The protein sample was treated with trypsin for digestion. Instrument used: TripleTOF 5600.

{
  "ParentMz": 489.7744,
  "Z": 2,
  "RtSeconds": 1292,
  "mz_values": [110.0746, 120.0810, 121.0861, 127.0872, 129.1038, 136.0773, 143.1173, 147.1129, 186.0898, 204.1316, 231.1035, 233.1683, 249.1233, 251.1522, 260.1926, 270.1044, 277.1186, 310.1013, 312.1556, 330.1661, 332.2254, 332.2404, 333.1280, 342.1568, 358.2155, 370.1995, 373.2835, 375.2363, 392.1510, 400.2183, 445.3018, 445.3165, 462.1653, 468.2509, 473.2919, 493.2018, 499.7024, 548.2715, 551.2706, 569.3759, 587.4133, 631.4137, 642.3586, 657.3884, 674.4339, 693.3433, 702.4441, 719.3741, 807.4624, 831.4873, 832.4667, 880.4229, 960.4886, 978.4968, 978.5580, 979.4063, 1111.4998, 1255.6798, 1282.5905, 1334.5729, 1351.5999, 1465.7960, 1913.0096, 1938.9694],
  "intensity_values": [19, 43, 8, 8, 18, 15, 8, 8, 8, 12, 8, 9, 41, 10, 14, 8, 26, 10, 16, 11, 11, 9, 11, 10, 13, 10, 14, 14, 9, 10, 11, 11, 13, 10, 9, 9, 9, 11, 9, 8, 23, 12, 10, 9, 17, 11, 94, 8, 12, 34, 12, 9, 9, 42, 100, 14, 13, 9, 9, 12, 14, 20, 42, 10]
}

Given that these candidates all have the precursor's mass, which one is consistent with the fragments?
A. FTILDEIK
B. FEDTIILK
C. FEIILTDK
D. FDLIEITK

Answer: B
b and y ion matches: 5 for A, 10 for B, 4 for C and 2 for D.

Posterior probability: 0.90
Peaks accounted for: 120.0810: immonium F; 121.0861: immonium F isotope; 129.1038: y1-H2O; 147.1129: y1; 249.1233: a2; 260.1926: y2; 277.1186: b2; 312.1556: internal DTI-H2O; 330.1661: internal DTI; 373.2835: y3; 392.1510: b3; 493.2018: b4; 587.4133: y5; 702.4441: y6; 719.3741: b6; 831.4873: y7; 832.4667: b7; 978.5580: precursor